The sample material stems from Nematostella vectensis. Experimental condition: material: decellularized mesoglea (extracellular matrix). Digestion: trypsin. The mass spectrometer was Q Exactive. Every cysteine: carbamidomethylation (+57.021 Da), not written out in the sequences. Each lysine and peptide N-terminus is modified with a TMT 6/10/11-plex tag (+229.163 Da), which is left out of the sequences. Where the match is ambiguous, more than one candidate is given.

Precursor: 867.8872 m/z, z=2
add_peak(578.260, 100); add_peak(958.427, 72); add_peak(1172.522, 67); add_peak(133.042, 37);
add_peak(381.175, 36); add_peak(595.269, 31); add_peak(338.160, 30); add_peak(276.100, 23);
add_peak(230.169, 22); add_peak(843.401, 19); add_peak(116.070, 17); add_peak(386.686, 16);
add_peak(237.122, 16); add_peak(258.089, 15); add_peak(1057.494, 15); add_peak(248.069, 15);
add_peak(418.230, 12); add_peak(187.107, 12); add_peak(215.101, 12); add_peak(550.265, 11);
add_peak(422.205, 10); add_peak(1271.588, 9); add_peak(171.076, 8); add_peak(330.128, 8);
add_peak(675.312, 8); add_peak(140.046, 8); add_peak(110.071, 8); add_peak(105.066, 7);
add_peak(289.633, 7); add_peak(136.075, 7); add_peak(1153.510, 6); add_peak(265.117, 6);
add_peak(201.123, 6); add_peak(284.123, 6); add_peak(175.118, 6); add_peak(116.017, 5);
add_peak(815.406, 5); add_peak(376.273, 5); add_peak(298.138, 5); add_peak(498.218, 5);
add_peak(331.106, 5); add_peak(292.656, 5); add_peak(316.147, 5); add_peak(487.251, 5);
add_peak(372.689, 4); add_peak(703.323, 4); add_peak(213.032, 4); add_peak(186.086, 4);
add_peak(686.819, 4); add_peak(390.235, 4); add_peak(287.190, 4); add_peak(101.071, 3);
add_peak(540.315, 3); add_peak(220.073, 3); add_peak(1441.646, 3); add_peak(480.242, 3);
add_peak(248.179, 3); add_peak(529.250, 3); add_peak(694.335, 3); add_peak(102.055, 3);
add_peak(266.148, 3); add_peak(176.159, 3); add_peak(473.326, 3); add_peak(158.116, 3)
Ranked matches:
* GMCPPADVDVTSCP | firm, 99%
Modified residues: only the fixed ones
Matched intensity: 74%
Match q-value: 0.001
Precursor neutral mass: 1733.760 Da
Matched peaks:
116.07: y1
133.04: C(cam) immonium
187.11: int(DV-CO)
201.12: int(VT)
215.10: int(DV)
220.07: int(SC-CO)
230.17: intact tag
248.07: int(SC)
258.09: y2-H2O
266.15: int(PPA)
276.10: y2
284.12: int(PAD)
287.19: b1
298.14: int(DVT-H2O)
316.15: int(DVT)
330.13: int(DVD)
381.18: int(PPAD)
390.24: a2
418.23: b2
480.24: int(PPADV)
498.22: int(PADVD)
550.27: a3
578.26: b3
595.27: int(PPADVD)
675.31: b4
815.41: a6
843.40: b6
958.43: b7
1057.49: b8
1172.52: b9
1271.59: b10
1441.65: b12-H2O